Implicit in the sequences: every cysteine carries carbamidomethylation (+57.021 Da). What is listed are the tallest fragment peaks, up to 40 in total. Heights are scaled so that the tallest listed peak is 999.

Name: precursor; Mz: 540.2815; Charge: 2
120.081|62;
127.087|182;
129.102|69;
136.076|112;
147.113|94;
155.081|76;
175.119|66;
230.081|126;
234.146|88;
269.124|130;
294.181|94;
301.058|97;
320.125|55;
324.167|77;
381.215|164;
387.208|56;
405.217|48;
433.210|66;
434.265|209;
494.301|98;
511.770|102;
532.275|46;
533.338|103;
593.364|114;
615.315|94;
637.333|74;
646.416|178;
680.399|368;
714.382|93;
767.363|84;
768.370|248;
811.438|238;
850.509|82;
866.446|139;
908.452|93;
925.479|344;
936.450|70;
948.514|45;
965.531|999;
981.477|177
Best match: GPNMSVLSFK (confidence 99%)
Modified residues: none
Elemental formula: C48H78N12O14S
Mass error: +0.3 ppm
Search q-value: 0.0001
From protein: Histone PARylation factor 1 (LOC113508537, A0A7E5X2L5)
Order not fixed by the main ion series: none
Matched peaks: 680.399 y6+; 925.479 y8+; 768.370 b8-H2O+; 811.438 y7+; 127.087 a2+; 381.215 y3+; 269.124 b3+; 593.364 y5+; 511.770 y9++; 494.301 y4+; 147.113 y1+; 294.181 y2+; 908.452 y8-NH3+; 155.081 b2+; 129.102 y1-H2O+; 120.081 imm(F)

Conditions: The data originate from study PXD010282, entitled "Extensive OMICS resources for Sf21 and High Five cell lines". Species in the dataset: Spodoptera frugiperda and Trichoplusia ni. Conditions of this sample: strain: High Five; material: cells; extract: tryptic peptides, high pH reversed-phase prefractionated; method: MaxQuant Andromeda peak list, HCD FTMS. Enzyme: trypsin. The peak lists were processed by MaxQuant, which moves fragments of known charge to their 1+ m/z.